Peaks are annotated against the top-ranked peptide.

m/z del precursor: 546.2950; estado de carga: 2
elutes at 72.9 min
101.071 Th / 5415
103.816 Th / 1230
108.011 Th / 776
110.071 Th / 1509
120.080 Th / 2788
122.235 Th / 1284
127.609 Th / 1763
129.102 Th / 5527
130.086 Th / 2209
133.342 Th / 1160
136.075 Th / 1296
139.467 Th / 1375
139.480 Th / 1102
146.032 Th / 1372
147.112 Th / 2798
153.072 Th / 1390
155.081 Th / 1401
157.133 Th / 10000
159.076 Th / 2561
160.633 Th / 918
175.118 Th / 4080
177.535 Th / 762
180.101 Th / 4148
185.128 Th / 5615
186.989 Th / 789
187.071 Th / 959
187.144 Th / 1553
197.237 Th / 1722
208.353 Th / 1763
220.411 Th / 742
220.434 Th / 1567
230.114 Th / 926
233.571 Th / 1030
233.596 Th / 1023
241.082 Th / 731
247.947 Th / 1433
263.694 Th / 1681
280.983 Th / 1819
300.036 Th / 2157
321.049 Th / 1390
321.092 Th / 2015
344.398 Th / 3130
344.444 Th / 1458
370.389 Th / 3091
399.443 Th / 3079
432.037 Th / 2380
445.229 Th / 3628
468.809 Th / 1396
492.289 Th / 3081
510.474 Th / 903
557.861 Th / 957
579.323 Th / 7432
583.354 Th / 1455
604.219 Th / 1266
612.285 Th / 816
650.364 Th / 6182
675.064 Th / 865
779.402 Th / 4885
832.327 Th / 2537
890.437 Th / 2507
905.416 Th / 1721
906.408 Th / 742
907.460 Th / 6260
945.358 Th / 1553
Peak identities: 175.12 y1 +R, 492.29 y4 +GFI, 579.32 y5 +S, 650.36 y6 +A, 779.40 y7 +E, 907.46 y8 +Q, 185.13 b2 +AL, 890.44 y8-17, 445.23 y8-18^2, 157.13 a2, 101.07 immonium Q, 120.08 immonium F
Ranking:
#1 ALQEASGFIR (confidence 99%)
Chemical formula: C48H78N14O15
Theoretical neutral mass: 1090.5771 Da
Matched intensity: 42%
Cleavages seen: 6 of 9
From protein: Ribosome-binding factor A (rbfA, P0A7G4)
Location: 71-80
Residues whose order the peaks leave open: A1-L2, G7-I9

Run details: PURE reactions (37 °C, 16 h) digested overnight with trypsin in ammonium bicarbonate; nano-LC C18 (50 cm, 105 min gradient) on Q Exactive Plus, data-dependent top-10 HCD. Recorded for this sample: material: cell-free expression reaction (PURE system); time: 16 h at 37 °C; extract: tryptic digest. Digestion enzyme: trypsin.